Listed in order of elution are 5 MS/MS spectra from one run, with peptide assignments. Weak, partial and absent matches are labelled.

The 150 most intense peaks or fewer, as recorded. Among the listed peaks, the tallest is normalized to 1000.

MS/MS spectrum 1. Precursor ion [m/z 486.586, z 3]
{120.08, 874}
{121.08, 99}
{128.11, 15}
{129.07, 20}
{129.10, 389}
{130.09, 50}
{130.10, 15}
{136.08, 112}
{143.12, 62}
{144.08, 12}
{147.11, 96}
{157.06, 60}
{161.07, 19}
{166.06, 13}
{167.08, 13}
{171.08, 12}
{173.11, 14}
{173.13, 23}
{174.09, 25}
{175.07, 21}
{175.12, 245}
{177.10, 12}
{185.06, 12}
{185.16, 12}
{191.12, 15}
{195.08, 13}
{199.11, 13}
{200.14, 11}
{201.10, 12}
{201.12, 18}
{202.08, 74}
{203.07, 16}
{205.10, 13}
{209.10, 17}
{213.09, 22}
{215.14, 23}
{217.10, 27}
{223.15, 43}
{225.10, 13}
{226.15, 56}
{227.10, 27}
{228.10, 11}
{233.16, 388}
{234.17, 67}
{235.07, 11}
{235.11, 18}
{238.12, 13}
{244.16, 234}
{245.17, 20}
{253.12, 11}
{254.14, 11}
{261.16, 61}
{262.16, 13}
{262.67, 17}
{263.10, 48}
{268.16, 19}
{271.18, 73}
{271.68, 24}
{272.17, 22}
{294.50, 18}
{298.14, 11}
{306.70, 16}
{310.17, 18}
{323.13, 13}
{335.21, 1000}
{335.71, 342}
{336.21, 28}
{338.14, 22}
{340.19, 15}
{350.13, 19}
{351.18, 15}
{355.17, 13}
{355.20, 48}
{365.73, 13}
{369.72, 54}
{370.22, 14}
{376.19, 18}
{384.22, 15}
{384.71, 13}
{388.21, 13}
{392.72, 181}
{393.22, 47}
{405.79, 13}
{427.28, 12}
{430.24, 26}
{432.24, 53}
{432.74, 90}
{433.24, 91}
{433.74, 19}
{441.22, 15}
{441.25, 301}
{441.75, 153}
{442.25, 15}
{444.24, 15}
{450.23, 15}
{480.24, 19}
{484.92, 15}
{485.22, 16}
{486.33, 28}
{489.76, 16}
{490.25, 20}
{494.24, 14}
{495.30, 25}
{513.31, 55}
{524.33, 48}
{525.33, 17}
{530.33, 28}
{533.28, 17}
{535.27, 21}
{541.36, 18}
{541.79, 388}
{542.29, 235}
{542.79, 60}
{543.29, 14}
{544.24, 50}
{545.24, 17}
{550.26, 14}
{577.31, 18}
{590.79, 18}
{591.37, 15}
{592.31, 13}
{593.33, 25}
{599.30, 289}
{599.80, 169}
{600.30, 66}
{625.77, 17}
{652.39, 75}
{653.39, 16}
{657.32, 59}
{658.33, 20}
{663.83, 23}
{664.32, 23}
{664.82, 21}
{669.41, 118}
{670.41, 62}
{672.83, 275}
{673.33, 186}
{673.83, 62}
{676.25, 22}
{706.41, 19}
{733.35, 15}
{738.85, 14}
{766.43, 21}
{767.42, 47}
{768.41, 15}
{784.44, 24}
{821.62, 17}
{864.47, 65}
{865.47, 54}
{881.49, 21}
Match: IFDSNPN(deam)GAPLRR
Est. probability: 0.90
Theoretical neutral mass: 1456.7423 Da | Intensity explained: 72% | Backbone bonds with an ion: 9 of 12 | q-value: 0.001
Interpreted peaks: 175.12 [y1]; 541.36 [y4]; 271.18 [y4 2+]; 306.70 [y5 2+]; 669.41 [y6]; 335.21 [y6 2+]; 784.44 [y7]; 392.72 [y7 2+]; 881.49 [y8]; 441.25 [y8 2+]; 541.79 [y10 2+]; 599.30 [y11 2+]; 672.83 [y12 2+]; 261.16 [b2]; 376.19 [b3]; 427.28 [y3-NH3]; 524.33 [y4-NH3]; 262.67 [y4-NH3 2+]; 652.39 [y6-NH3]; 767.42 [y7-NH3]; 864.47 [y8-NH3]; 432.74 [y8-NH3 2+]; 489.76 [y9-NH3 2+]; 590.79 [y11-NH3 2+]; 663.83 [y12-H2O 2+]; 233.16 [a2]; 129.07 [GA internal]; 174.09 [SN-CO internal]; 175.07 [DS-CO internal]; 185.06 [DS-H2O internal]; 202.08 [SN internal]; 203.07 [DS internal]; 213.09 [PN(deam) internal]; 235.11 [FD-CO internal]; 263.10 [FD internal]; 350.13 [FDS internal]; 120.08 [immonium F]; 121.08 [immonium F iso1]; 234.17 [a2 iso1]; 262.16 [b2 iso1]; 271.68 [y4 2+ iso1]; 335.71 [y6 2+ iso1]; 336.21 [y6 2+ iso2]; 393.22 [y7 2+ iso1]; 433.24 [y8-NH3 2+ iso1]; 433.74 [y8-NH3 2+ iso2]; 441.75 [y8 2+ iso1]; 442.25 [y8 2+ iso2]; 525.33 [y4-NH3 iso1]; 542.29 [y10 2+ iso1]; 542.79 [y10 2+ iso2]; 543.29 [y10 2+ iso3]; 599.80 [y11 2+ iso1]; 600.30 [y11 2+ iso2]; 653.39 [y6-NH3 iso1]; 670.41 [y6 iso1]; 673.33 [y12 2+ iso1]; 673.83 [y12 2+ iso2]; 865.47 [y8-NH3 iso1]

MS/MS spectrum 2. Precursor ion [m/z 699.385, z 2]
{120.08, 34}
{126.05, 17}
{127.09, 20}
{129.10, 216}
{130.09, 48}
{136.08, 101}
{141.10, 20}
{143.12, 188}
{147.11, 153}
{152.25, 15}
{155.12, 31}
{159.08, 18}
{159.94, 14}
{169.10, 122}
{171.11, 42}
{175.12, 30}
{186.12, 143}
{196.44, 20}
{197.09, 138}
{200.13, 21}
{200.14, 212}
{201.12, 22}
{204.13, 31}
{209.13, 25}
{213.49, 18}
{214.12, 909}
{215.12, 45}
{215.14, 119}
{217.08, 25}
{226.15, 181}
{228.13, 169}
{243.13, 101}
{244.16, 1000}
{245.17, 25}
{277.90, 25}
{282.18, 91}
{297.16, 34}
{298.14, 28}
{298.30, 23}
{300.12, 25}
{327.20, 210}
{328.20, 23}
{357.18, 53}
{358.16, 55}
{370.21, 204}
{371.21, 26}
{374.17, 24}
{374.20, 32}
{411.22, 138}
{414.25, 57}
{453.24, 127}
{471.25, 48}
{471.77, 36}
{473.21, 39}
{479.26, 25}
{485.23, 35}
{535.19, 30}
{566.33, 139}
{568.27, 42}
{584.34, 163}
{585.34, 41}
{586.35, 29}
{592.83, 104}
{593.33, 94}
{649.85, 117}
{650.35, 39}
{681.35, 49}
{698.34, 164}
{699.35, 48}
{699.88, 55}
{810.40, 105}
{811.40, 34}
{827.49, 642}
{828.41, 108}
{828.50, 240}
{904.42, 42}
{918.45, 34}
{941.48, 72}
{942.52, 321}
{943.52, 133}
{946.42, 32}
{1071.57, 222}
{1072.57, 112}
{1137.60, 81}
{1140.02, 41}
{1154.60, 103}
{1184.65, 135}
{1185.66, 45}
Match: VNLEDPSK(cam)TIPK
Est. probability: 0.70
Other candidates: something unlisted, 0.30
Interpreted peaks: 147.11 [y1]; 244.16 [y2]; 827.49 [y7]; 414.25 [y7 2+]; 942.52 [y8]; 471.77 [y8 2+]; 1071.57 [y9]; 1184.65 [y10]; 592.83 [y10 2+]; 649.85 [y11 2+]; 214.12 [b2]; 327.20 [b3]; 1154.60 [b10]; 129.10 [y1-H2O]; 130.09 [y1-NH3]; 226.15 [y2-H2O]; 197.09 [b2-NH3]; 186.12 [a2]; 200.14 [NL-CO internal]; 215.14 [TI internal]; 228.13 [NL internal]; 243.13 [LE internal]; 300.12 [DPS internal]; 357.18 [NLE internal]; 358.16 [LED internal]; 370.21 [PSK(cam) internal]; 374.20 [SK(cam)T internal]; 471.25 [PSK(cam)T internal]; 485.23 [DPSK(cam) internal]; 584.34 [PSK(cam)TI internal]; 215.12 [b2 iso1]; 245.17 [y2 iso1]; 328.20 [b3 iso1]; 371.21 [PSK(cam) internal iso1]; 585.34 [PSK(cam)TI internal iso1]; 586.35 [PSK(cam)TI internal iso2]; 593.33 [y10 2+ iso1]; 650.35 [y11 2+ iso1]; 828.50 [y7 iso1]; 943.52 [y8 iso1]; 1072.57 [y9 iso1]; 1185.66 [y10 iso1]

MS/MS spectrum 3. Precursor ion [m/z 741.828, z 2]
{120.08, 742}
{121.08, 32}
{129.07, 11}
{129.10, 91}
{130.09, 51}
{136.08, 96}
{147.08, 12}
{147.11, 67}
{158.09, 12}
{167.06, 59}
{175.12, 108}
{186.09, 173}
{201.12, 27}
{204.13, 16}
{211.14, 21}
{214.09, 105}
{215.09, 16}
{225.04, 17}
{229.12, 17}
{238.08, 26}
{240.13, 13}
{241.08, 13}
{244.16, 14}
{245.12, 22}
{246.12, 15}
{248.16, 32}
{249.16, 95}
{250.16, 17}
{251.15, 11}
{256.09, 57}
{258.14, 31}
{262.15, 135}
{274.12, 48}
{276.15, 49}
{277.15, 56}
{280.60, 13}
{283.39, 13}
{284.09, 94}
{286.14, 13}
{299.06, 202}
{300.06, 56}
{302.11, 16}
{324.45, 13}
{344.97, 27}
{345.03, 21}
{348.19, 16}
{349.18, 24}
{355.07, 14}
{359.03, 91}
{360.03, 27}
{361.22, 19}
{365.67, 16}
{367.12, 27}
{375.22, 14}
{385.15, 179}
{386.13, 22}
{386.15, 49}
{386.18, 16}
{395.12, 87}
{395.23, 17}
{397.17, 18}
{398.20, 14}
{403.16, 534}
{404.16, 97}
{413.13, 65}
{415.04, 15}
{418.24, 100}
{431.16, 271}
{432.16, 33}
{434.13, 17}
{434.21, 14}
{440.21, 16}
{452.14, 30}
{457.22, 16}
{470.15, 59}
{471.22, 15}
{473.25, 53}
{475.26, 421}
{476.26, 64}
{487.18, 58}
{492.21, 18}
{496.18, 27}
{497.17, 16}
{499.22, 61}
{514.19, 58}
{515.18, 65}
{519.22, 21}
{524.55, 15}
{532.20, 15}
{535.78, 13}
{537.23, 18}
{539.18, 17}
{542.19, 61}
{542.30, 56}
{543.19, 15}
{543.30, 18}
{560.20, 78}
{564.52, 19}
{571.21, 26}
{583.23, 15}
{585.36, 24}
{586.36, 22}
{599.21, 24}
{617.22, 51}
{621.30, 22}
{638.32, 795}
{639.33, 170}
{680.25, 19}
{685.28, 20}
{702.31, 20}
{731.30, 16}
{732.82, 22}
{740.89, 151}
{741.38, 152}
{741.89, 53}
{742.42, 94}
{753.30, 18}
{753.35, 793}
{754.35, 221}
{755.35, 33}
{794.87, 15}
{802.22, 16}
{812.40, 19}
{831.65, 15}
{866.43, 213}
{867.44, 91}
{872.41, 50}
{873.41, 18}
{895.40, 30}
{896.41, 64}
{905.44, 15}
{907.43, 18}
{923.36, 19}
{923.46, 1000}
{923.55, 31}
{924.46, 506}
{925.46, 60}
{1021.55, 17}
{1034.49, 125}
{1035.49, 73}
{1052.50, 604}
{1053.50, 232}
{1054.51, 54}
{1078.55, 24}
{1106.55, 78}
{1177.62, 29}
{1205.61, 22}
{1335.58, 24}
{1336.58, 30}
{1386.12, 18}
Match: FD(-h2o)GEEGLDYGGVSR
Est. probability: 0.80
Other candidates: FDGE(-h2o)EGLDYGGVSR, 0.10; something unlisted, 0.10
Interpreted peaks (best match): 175.12 [y1]; 262.15 [y2]; 361.22 [y3]; 418.24 [y4]; 475.26 [y5]; 638.32 [y6]; 753.35 [y7]; 866.43 [y8]; 923.46 [y9]; 1052.50 [y10]; 1335.58 [y13]; 302.11 [b3]; 431.16 [b4]; 560.20 [b5]; 617.22 [b6]; 158.09 [y1-NH3]; 245.12 [y2-NH3]; 621.30 [y6-NH3]; 905.44 [y9-H2O]; 1034.49 [y10-H2O]; 542.19 [b5-H2O]; 599.21 [b6-H2O]; 274.12 [a3]; 403.16 [a4]; 532.20 [a5]; 732.82 [parent-H2O 2+]; 201.12 [LD-CO internal]; 229.12 [LD internal]; 284.09 [D(-h2o)GE internal]; 286.14 [GLD internal]; 413.13 [D(-h2o)GEE internal]; 120.08 [immonium F]; 136.08 [immonium Y]; 121.08 [immonium F iso1]; 404.16 [a4 iso1]; 432.16 [b4 iso1]; 476.26 [y5 iso1]; 543.19 [b5-H2O iso1]; 639.33 [y6 iso1]; 754.35 [y7 iso1]; 755.35 [y7 iso2]; 867.44 [y8 iso1]; 924.46 [y9 iso1]; 925.46 [y9 iso2]; 1035.49 [y10-H2O iso1]; 1053.50 [y10 iso1]; 1054.51 [y10 iso2]; 1336.58 [y13 iso1]

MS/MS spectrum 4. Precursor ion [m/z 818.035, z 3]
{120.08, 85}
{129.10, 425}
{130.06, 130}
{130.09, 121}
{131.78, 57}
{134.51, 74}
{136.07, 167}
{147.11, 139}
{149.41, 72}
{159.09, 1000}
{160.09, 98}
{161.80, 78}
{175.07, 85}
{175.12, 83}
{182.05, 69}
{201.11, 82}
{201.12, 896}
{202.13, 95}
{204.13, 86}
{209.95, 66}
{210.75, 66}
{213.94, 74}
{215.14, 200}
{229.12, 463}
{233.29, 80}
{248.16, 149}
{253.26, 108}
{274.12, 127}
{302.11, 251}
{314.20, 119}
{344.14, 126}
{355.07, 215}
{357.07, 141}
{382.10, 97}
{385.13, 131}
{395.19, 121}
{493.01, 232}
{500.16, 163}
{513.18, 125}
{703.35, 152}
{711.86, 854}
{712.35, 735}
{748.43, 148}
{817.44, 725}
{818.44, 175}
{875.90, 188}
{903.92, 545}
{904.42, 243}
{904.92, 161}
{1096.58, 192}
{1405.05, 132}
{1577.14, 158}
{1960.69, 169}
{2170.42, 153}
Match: DLDWDGPDDPDNPHNWSSLKK isolated at M+1
Est. probability: 0.90
Theoretical neutral mass: 2450.0775 Da | Intensity explained: 54% | Backbone bonds with an ion: 7 of 20 | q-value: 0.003
Interpreted peaks: 147.11 [y1]; 748.43 [y6]; 1096.58 [y9]; 711.86 [y12 2+]; 903.92 [y16 2+]; 229.12 [b2]; 344.14 [b3]; 129.10 [y1-H2O]; 130.09 [y1-NH3]; 703.35 [y12-NH3 2+]; 201.12 [a2]; 175.07 [SS internal]; 274.12 [WS internal]; 302.11 [DW internal]; 385.13 [DGPD internal]; 159.09 [immonium W]; 160.09 [immonium W iso1]; 202.13 [a2 iso1]; 904.42 [y16 2+ iso1]; 904.92 [y16 2+ iso2]

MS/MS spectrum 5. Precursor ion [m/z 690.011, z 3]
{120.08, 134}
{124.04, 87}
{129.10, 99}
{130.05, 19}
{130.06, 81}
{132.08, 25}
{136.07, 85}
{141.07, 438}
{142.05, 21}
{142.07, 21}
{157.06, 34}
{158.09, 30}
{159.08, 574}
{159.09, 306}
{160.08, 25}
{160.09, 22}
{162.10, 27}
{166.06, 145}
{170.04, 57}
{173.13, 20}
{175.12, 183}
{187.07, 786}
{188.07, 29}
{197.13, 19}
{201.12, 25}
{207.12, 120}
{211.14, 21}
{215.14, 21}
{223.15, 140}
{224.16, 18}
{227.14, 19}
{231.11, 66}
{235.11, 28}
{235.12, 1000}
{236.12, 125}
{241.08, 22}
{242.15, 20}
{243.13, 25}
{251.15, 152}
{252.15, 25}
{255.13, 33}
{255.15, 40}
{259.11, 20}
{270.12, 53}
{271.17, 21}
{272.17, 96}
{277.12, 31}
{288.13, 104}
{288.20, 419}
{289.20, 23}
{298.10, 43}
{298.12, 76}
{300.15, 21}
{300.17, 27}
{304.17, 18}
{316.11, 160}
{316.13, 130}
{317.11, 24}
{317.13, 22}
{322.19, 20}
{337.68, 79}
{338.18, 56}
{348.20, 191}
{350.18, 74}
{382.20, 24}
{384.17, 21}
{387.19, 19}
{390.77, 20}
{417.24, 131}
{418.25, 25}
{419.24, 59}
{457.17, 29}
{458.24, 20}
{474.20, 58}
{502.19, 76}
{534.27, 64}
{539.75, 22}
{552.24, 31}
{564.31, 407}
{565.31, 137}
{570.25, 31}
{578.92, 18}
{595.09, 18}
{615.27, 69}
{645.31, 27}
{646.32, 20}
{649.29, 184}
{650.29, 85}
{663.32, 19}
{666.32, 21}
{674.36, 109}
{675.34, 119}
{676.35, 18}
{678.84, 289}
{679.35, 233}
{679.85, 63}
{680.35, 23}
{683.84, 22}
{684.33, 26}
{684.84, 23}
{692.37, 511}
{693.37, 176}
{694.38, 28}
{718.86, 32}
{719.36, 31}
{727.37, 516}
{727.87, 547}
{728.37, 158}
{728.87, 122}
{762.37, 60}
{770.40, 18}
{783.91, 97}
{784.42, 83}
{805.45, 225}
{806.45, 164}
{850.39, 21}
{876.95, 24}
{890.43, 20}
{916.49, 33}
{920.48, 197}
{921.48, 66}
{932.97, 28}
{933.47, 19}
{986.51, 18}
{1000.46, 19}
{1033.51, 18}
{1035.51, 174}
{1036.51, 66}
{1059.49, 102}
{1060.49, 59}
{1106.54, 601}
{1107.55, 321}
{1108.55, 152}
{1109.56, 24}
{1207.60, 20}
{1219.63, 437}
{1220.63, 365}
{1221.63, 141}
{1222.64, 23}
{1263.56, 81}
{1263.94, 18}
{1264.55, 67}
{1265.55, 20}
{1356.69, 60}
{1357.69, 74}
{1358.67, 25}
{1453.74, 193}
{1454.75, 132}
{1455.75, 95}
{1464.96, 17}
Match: GEEWLPHIADDIQFELR
Est. probability: 0.99
Theoretical neutral mass: 2067.0062 Da | Intensity explained: 85% | Backbone bonds with an ion: 15 of 16 | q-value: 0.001
Interpreted peaks: 175.12 [y1]; 288.20 [y2]; 417.24 [y3]; 564.31 [y4]; 692.37 [y5]; 805.45 [y6]; 920.48 [y7]; 1035.51 [y8]; 1106.54 [y9]; 1219.63 [y10]; 1356.69 [y11]; 678.84 [y11 2+]; 1453.74 [y12]; 727.37 [y12 2+]; 783.91 [y13 2+]; 876.95 [y14 2+]; 187.07 [b2]; 316.11 [b3]; 502.19 [b4]; 615.27 [b5]; 1033.51 [b9]; 1263.56 [b11]; 158.09 [y1-NH3]; 271.17 [y2-NH3]; 674.36 [y5-H2O]; 675.34 [y5-NH3]; 337.68 [y5-H2O 2+]; 718.86 [y12-NH3 2+]; 298.10 [b3-H2O]; 159.08 [a2]; 474.20 [a4]; 684.33 [parent-NH3 3+]; 207.12 [PH-CO internal]; 211.14 [LP internal]; 215.14 [EL-CO internal]; 223.15 [HI-CO internal]; 235.12 [PH internal]; 242.15 [IQ internal]; 243.13 [EL internal]; 251.15 [HI internal]; 259.11 [FE-H2O internal]; 272.17 [WL-CO internal]; 277.12 [FE internal]; 288.13 [EW-CO internal]; 298.12 [EW-H2O internal]; 300.15 [IAD internal]; 300.17 [WL internal]; 316.13 [EW internal]; 322.19 [HIA internal]; 348.20 [LPH internal]; 419.24 [PHIA internal]; 534.27 [PHIAD internal]; 649.29 [PHIADD internal]; 120.08 [immonium F]; 159.09 [immonium W]; 160.08 [a2 iso1]; 160.09 [immonium W iso1]; 188.07 [b2 iso1]; 224.16 [HI-CO internal iso1]; 236.12 [PH internal iso1]; 252.15 [HI internal iso1]; 289.20 [y2 iso1]; 317.11 [b3 iso1]; 317.13 [EW internal iso1]; 338.18 [y5-H2O 2+ iso1]; 418.25 [y3 iso1]; 565.31 [y4 iso1]; 650.29 [PHIADD internal iso1]; 676.35 [y5-NH3 iso1]; 679.35 [y11 2+ iso1]; 679.85 [y11 2+ iso2]; 680.35 [y11 2+ iso3]; 693.37 [y5 iso1]; 694.38 [y5 iso2]; 719.36 [y12-NH3 2+ iso1]; 727.87 [y12 2+ iso1]; 728.37 [y12 2+ iso2]; 728.87 [y12 2+ iso3]; 784.42 [y13 2+ iso1]; 806.45 [y6 iso1]; 921.48 [y7 iso1]; 1036.51 [y8 iso1]; 1107.55 [y9 iso1]; 1108.55 [y9 iso2]; 1109.56 [y9 iso3]; 1220.63 [y10 iso1]; 1221.63 [y10 iso2]; 1222.64 [y10 iso3]; 1264.55 [b11 iso1]; 1265.55 [b11 iso2]; 1357.69 [y11 iso1]; 1454.75 [y12 iso1]; 1455.75 [y12 iso2]

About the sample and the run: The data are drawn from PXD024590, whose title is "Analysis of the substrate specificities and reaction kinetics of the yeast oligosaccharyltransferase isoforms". The sample was prepared from Saccharomyces cerevisiae. The study compares the two isoforms of the yeast oligosaccharyltransferase complex, containing either Ost3p or Ost6p, purified from engineered strains that express only one isoform. Mass spectrometry of the purified complexes measured glycosylation site occupancy (after EndoH treatment) and site-specific glycan profiles on the complex glycoproteins Stt3p, Wbp1p and Ost1p. Kinetic assays with synthetic peptides and lipid-linked oligosaccharides were done separately by UPLC. Immunopurified OST complexes (Ost4-1D4 tag) digested by FASP with trypsin; for site occupancy, peptides deglycosylated with EndoH; C18 ZipTip desalting; nanoLC C18 on Q Exactive, HCD data-dependent MS/MS (400–2000 m/z for occupancy, 800–2000 m/z for glycoprofiling). The sample: strain: BY4742 derivative; material: purified oligosaccharyltransferase complex; genotype: OST3 complex only (ost6 deletion, OST3 overexpression, OST4-1D4 tag); extract: tryptic peptides, EndoH deglycosylated. Proteins were cut into peptides with trypsin. The instrument was Q Exactive, and the fragmentation method was HCD.